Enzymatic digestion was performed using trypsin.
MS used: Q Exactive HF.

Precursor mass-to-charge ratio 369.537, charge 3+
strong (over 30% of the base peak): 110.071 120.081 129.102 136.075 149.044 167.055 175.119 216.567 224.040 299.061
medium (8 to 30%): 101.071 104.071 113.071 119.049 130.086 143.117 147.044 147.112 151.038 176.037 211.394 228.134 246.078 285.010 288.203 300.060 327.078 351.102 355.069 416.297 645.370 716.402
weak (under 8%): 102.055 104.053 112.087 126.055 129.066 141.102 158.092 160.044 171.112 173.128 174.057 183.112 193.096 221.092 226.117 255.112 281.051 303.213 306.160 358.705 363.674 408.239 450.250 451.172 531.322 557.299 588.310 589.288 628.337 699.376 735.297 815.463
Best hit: YGAVANDIRK
Confidence: very strong, 99%
Mods: none
Elemental formula: C48H79N15O15
Intensity explained: 31%
Bonds covered: 8 of 9
Precursor neutral mass: 1105.589 Da
Peak labels: 112.087 is Imm-R-NH3; 129.102 is y1-H2O; 130.086 is y1-NH3; 136.075 is Imm-Y; 147.112 is y1; 193.096 is a2; 221.092 is b2; 228.134 is int GAV; 303.213 is y2; 358.705 is y6++; 408.239 is y7++; 416.297 is y3; 531.322 is y4; 628.337 is y5-NH3; 645.370 is y5; 699.376 is y6-NH3; 716.402 is y6; 815.463 is y7